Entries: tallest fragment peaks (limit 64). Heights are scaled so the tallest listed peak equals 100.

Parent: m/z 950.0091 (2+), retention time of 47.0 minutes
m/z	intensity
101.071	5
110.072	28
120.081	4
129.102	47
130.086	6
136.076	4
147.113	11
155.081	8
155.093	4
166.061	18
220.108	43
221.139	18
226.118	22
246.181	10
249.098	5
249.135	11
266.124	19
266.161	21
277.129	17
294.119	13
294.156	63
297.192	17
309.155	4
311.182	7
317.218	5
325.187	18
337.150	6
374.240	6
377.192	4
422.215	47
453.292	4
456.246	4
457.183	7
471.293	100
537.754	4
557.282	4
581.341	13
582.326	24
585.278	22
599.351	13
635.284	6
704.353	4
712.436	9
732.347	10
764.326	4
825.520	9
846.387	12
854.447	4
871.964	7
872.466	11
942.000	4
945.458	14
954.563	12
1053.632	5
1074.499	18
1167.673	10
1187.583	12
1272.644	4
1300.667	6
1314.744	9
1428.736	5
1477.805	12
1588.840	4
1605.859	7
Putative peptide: [+57.0215]-VHQYFNVELIQPGAVK (prob. 0.75); or VH[+57.0215]QYFNVELIQPGAVK (prob. 0.10); or none of these (prob. 0.15)
Source protein: Complement C3 (C3, P01024)
Location: 1463-1478
Taxon: Homo sapiens
Neutral mass: 1898.004 Da
Interpreted peaks for the first candidate: 101.071 Imm-Q, 110.072 Imm-H, 120.081 Imm-F, 129.102 a1, 130.086 y1-NH3, 136.076 Imm-Y, 147.113 y1, 155.081 int PG, 226.118 int QP, 246.181 y2, 266.124 int HQ, 266.161 a2, 294.156 b2, 317.218 y3, 325.187 int PGAV, 374.240 y4, 422.215 b3, 456.246 int NVEL, 471.293 y5, 537.754 b8(2+), 557.282 a4, 582.326 y6-NH3, 585.278 b4, 599.351 y6, 704.353 a5, 712.436 y7, 732.347 b5, 825.520 y8, 846.387 b6, 871.964 y15(2+), 872.466 y15(2+) 13C, 945.458 b7, 954.563 y9, 1053.632 y10, 1074.499 b8, 1167.673 y11, 1187.583 b9, 1300.667 b10, 1314.744 y12, 1428.736 b11, 1477.805 y13, 1588.840 y14-NH3, 1605.859 y14

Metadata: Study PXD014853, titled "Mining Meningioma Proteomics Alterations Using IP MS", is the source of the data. The sample was taken from Homo sapiens. Conditions of this sample: material: brain tumor tissue lysate; treatment: immunoprecipitation with anti-ANXA2 antibody; extract: ANXA2 immunoprecipitate, SDS-PAGE separated. Proteins were cut into peptides with trypsin. Spectra from Q Exactive, fragmentation method HCD.